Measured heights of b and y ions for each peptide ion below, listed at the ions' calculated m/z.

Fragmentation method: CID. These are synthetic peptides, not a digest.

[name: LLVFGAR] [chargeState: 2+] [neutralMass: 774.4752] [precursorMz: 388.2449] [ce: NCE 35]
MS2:
175.119|1 (y1)
225.627|1 (y4²⁺)
227.175|50 (b2)
246.156|1 (y2)
275.161|5 (y5²⁺)
303.178|10 (y3)
326.244|15 (b3)
331.703|1 (y6²⁺)
450.246|33 (y4)
473.312|4 (b4)
530.334|1 (b5)
549.314|100 (y5)
601.371|1 (b6)
662.398|3 (y6)

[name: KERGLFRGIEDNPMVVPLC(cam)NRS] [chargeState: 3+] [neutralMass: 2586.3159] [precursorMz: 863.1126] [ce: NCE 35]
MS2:
258.145|1 (b2)
262.151|1 (y2)
292.679|1 (b5²⁺)
325.158|1 (y5²⁺)
366.214|1 (b6²⁺)
373.684|1 (y6²⁺)
376.194|1 (y3)
414.246|3 (b3)
423.219|1 (y7²⁺)
444.264|4 (b7²⁺)
471.267|1 (b4)
529.317|2 (b9²⁺)
536.225|1 (y4)
538.273|1 (y9²⁺)
584.352|1 (b5)
593.838|11 (b10²⁺)
649.309|2 (y5)
651.352|100 (b11²⁺)
701.334|3 (y12²⁺)
708.373|12 (b12²⁺)
731.420|4 (b6)
746.361|15 (y6)
756.900|2 (b13²⁺)
765.856|2 (y13²⁺)
822.398|8 (y14²⁺)
822.420|8 (b14²⁺)
845.430|23 (y7)
871.954|2 (b15²⁺)
887.521|1 (b7)
921.488|11 (b16²⁺)
928.959|1 (y16²⁺)
944.498|5 (y8)
944.542|5 (b8)
1002.493|1 (y17²⁺)
1026.557|1 (b18²⁺)
1057.626|1 (b9)
1059.035|1 (y18²⁺)
1075.539|2 (y9)
1087.546|5 (y19²⁺)
1163.593|2 (b20²⁺)
1165.596|1 (y20²⁺)
1172.591|11 (y10)
1186.669|1 (b10)
1230.118|1 (y21²⁺)
1241.644|1 (b21²⁺)
1286.634|37 (y11)
1301.696|1 (b11)
1401.661|2 (y12)
1512.792|1 (b13)
1530.704|1 (y13)
1643.788|1 (y14)
1643.832|1 (b14)
1700.809|1 (y15)

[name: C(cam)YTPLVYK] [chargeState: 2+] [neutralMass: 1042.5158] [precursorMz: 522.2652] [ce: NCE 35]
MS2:
147.113|1 (y1)
310.176|26 (y2)
310.194|26 (y5²⁺)
324.101|32 (b2)
360.718|2 (y6²⁺)
409.245|7 (y3)
425.149|24 (b3)
619.381|52 (y5)
635.286|2 (b5)
720.429|100 (y6)
734.354|12 (b6)
883.492|4 (y7)
897.417|4 (b7)

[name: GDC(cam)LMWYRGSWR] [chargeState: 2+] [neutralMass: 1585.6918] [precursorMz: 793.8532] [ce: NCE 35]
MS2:
333.086|2 (b3)
361.198|1 (y2)
446.170|1 (b4)
448.230|1 (y3)
505.252|5 (y4)
570.242|1 (b9²⁺)
571.272|1 (y8²⁺)
577.211|1 (b5)
627.814|1 (y9²⁺)
661.353|1 (y5)
706.797|1 (b11²⁺)
707.829|100 (y10²⁺)
763.290|2 (b6)
765.342|2 (y11²⁺)
824.416|1 (y6)
926.354|1 (b7)
1010.495|1 (y7)
1082.455|3 (b8)
1139.476|1 (b9)
1141.536|1 (y8)
1226.508|1 (b10)
1254.620|1 (y9)
1412.587|3 (b11)
1414.651|1 (y10)

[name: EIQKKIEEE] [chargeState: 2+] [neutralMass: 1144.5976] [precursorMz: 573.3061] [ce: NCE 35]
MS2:
243.134|11 (b2)
250.147|1 (b4²⁺)
277.103|16 (y2)
314.195|1 (b5²⁺)
324.166|2 (y5²⁺)
371.193|12 (b3)
388.213|12 (y6²⁺)
406.146|8 (y3)
435.258|10 (b7²⁺)
452.243|30 (y7²⁺)
499.287|49 (b4)
499.779|49 (b8²⁺)
508.785|100 (y8²⁺)
519.230|11 (y4)
627.382|13 (b5)
647.325|48 (y5)
740.466|27 (b6)
775.420|55 (y6)
869.509|42 (b7)
903.478|28 (y7)
998.552|8 (b8)
1016.562|1 (y8)

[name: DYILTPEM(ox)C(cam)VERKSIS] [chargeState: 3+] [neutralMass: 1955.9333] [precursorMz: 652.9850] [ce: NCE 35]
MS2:
219.134|1 (y2)
279.098|13 (b2)
306.166|1 (y3)
360.206|1 (y6²⁺)
392.182|19 (b3)
434.261|1 (y4)
505.266|10 (b4)
563.273|5 (y9²⁺)
590.362|8 (y5)
606.313|13 (b5)
676.321|40 (y11²⁺)
703.366|3 (b6)
719.405|5 (y6)
726.845|64 (y12²⁺)
762.347|7 (b12²⁺)
783.387|100 (y13²⁺)
818.473|7 (y7)
826.395|5 (b13²⁺)
832.409|4 (b7)
839.929|61 (y14²⁺)
869.911|12 (b14²⁺)
921.460|3 (y15²⁺)
926.453|17 (b15²⁺)
978.504|1 (y8)
979.444|1 (b8)
1125.539|1 (y9)
1139.475|1 (b9)
1238.543|1 (b10)

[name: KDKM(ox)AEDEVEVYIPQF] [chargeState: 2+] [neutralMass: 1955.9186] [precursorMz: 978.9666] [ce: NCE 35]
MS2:
294.145|4 (y2)
372.224|2 (b3)
391.198|49 (y3)
482.208|1 (b8²⁺)
504.282|8 (y4)
519.260|22 (b4)
590.297|1 (b5)
596.264|1 (b10²⁺)
667.345|4 (y5)
719.339|4 (b6)
727.329|3 (b12²⁺)
766.413|3 (y6)
783.871|8 (b13²⁺)
832.398|19 (b14²⁺)
834.366|6 (b7)
896.427|75 (b15²⁺)
963.409|4 (b8)
994.524|1 (y8)
1062.477|7 (b9)
1123.567|1 (y9)
1191.520|7 (b10)
1238.594|1 (y10)
1290.588|13 (b11)
1367.637|1 (y11)
1438.674|4 (y12)
1453.651|11 (b12)
1566.736|100 (b13)
1663.788|1 (b14)
1713.804|1 (y14)
1828.831|1 (y15)

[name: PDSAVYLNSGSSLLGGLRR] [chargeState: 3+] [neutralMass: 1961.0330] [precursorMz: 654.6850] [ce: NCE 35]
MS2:
213.087|8 (b2)
222.656|1 (y3²⁺)
251.166|3 (y4²⁺)
300.119|10 (b3)
331.220|5 (y2)
336.219|2 (y6²⁺)
371.156|11 (b4)
436.277|4 (y8²⁺)
444.304|3 (y3)
470.225|14 (b5)
501.326|4 (y4)
508.304|7 (y10²⁺)
551.820|12 (y11²⁺)
558.347|5 (y5)
608.841|34 (y12²⁺)
633.288|29 (b6)
665.383|20 (y13²⁺)
671.431|2 (y6)
746.915|87 (y14²⁺)
784.515|4 (y7)
796.449|81 (y15²⁺)
831.968|19 (y16²⁺)
860.415|8 (b8)
871.547|4 (y8)
875.484|100 (y17²⁺)
894.468|7 (b18²⁺)
932.997|22 (y18²⁺)
947.447|2 (b9)
958.579|1 (y9)
1004.468|1 (b10)
1015.601|2 (y10)
1091.500|2 (b11)
1102.633|1 (y11)
1178.532|1 (b12)
1216.676|1 (y12)
1291.616|1 (b13)
1329.760|1 (y13)

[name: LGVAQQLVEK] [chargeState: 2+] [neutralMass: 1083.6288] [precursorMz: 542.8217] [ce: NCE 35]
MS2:
171.113|5 (b2)
270.181|17 (b3)
276.155|17 (y2)
308.687|1 (y5²⁺)
341.218|11 (b4)
372.716|4 (y6²⁺)
375.224|27 (y3)
408.235|5 (y7²⁺)
457.769|37 (y8²⁺)
469.277|10 (b5)
486.280|7 (y9²⁺)
488.308|20 (y4)
597.336|7 (b6)
616.366|35 (y5)
710.420|15 (b7)
744.425|62 (y6)
809.488|21 (b8)
815.462|100 (y7)
914.531|13 (y8)
938.531|16 (b9)
971.552|17 (y9)

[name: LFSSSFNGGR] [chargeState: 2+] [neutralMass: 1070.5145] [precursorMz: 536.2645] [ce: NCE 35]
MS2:
175.119|1 (y1)
232.140|1 (y2)
261.160|23 (b2)
289.162|3 (y3)
319.156|1 (y6²⁺)
348.192|9 (b3)
403.205|6 (y4)
406.188|5 (y8²⁺)
435.224|2 (b4)
479.723|5 (y9²⁺)
522.256|7 (b5)
550.273|14 (y5)
637.305|11 (y6)
669.324|3 (b6)
724.337|16 (y7)
783.367|2 (b7)
811.369|100 (y8)
840.389|1 (b8)
897.410|1 (b9)
958.438|2 (y9)

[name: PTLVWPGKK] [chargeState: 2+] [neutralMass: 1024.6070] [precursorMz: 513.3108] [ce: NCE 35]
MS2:
147.113|2 (y1)
199.108|22 (b2)
215.145|2 (y4²⁺)
275.208|1 (y2)
308.184|1 (y5²⁺)
312.192|21 (b3)
332.229|3 (y3)
357.719|2 (y6²⁺)
411.260|32 (b4)
414.261|12 (y7²⁺)
429.282|42 (y4)
464.784|20 (y8²⁺)
597.340|33 (b5)
615.361|75 (y5)
694.392|2 (b6)
714.430|66 (y6)
751.414|3 (b7)
827.514|100 (y7)
879.509|15 (b8)
928.561|28 (y8)

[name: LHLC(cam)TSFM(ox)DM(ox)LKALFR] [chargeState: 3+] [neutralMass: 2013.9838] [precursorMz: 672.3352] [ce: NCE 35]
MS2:
218.139|1 (y3²⁺)
251.150|24 (b2)
313.160|1 (b5²⁺)
317.705|1 (y5²⁺)
322.187|2 (y2)
356.676|1 (b6²⁺)
364.234|12 (b3)
374.247|1 (y6²⁺)
430.210|2 (b7²⁺)
435.271|2 (y3)
447.765|5 (y7²⁺)
503.728|1 (b8²⁺)
505.279|1 (y8²⁺)
506.309|6 (y4)
524.265|4 (b4)
561.241|2 (b9²⁺)
578.796|3 (y9²⁺)
625.313|2 (b5)
634.759|29 (b10²⁺)
652.331|12 (y10²⁺)
691.301|1 (b11²⁺)
695.846|4 (y11²⁺)
712.345|1 (b6)
746.370|13 (y12²⁺)
747.488|5 (y6)
755.349|1 (b12²⁺)
790.867|1 (b13²⁺)
826.386|34 (y13²⁺)
859.413|2 (b7)
882.928|100 (y14²⁺)
894.523|3 (y7)
920.943|2 (b15²⁺)
951.457|1 (y15²⁺)
1006.448|1 (b8)
1009.550|2 (y8)
1121.475|1 (b9)
1156.585|1 (y9)
1268.511|1 (b10)
1303.654|1 (y10)
1381.595|1 (b11)
1390.686|1 (y11)
1491.733|1 (y12)

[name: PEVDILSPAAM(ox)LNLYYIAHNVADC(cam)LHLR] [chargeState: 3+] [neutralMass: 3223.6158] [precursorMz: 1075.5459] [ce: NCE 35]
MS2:
326.171|3 (b3)
407.205|1 (y6²⁺)
425.262|1 (y3)
441.198|12 (b4)
492.258|1 (y8²⁺)
538.346|1 (y4)
549.280|1 (y9²⁺)
554.282|8 (b5)
617.809|1 (y10²⁺)
653.328|1 (y11²⁺)
667.366|11 (b6)
698.377|10 (y5)
754.398|12 (b7)
791.401|2 (y13²⁺)
813.404|2 (y6)
851.451|1 (b8)
872.933|1 (y14²⁺)
884.441|5 (y7)
983.509|2 (y8)
986.497|3 (y16²⁺)
1064.543|5 (b19²⁺)
1097.552|4 (y9)
1116.556|5 (y18²⁺)
1121.564|2 (b20²⁺)
1140.561|1 (b11)
1152.075|5 (y19²⁺)
1171.099|1 (b21²⁺)
1206.617|3 (b22²⁺)
1234.611|4 (y10)
1253.645|1 (b12)
1279.636|100 (y22²⁺)
1305.648|6 (y11)
1344.146|1 (b24²⁺)
1367.688|1 (b13)
1400.688|1 (b25²⁺)
1418.732|4 (y12)
1450.233|18 (y25²⁺)
1469.217|2 (b26²⁺)
1480.772|1 (b14)
1564.289|1 (y27²⁺)
1581.795|1 (y13)
1744.859|1 (y14)
1806.898|1 (b16)
1857.943|1 (y15)
1919.982|1 (b17)
1971.986|1 (y16)
1991.019|1 (b18)